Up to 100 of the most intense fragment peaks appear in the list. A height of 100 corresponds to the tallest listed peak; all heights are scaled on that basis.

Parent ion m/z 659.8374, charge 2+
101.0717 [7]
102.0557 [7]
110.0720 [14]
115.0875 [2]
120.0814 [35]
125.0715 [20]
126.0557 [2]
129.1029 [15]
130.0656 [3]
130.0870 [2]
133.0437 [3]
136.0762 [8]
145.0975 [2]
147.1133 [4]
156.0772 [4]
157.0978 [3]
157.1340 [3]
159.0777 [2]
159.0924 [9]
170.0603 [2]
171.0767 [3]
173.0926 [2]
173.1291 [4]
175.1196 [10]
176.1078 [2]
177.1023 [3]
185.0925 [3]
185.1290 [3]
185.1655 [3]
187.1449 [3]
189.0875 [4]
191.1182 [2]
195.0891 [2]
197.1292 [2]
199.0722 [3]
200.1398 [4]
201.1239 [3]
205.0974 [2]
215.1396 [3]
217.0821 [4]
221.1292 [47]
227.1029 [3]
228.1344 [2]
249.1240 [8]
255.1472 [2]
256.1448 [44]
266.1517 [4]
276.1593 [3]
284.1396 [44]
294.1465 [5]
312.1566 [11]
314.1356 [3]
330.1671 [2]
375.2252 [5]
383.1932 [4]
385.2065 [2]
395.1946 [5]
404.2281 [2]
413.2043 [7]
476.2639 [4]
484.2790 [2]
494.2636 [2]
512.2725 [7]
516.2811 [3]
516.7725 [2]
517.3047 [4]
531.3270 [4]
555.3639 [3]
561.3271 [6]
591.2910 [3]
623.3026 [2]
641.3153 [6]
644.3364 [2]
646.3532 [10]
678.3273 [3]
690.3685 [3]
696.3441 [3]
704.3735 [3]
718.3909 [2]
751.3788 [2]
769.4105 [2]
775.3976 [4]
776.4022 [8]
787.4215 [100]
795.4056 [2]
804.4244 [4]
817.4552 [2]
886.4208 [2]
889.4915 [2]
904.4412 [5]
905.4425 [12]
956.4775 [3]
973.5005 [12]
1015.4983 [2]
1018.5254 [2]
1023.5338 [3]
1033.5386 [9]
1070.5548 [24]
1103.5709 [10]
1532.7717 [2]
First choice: TFPWPESVVEK 99%
Precursor mass error: -0.2 ppm; Matched intensity: 44%; Bond coverage: 8 of 10; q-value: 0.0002; Source protein: D-inositol 3-phosphate glycosyltransferase (SRIMR7_08435, A0ABY3Z0Y8); Residues: 41-51; Taxon: Streptomyces rimosus; Residues the ladder does not order: T1-F2, S7-V8
Labelled peaks:
Imm-E 102.0557
Imm-F 120.0814
y1-H2O 129.1029
y1-NH3 130.0870
y1 147.1133
Imm-W 159.0924
a2 221.1292
b2 249.1240
y2 276.1593
internal PES 314.1356
y3 375.2252
y7-H2O++ 385.2065
internal PESV 413.2043
internal PESVV 512.2725
y5 561.3271
internal PESVVE 641.3153
y6 690.3685
y7-H2O 769.4105
y7 787.4215
y8-NH3 956.4775
y8 973.5005
y9 1070.5548

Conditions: This sample is of Streptomyces rimosus subsp. rimosus origin. Proteins were cut into peptides with trypsin. Instrument = Q Exactive HF. Note that fragments of known charge are reported as if singly charged.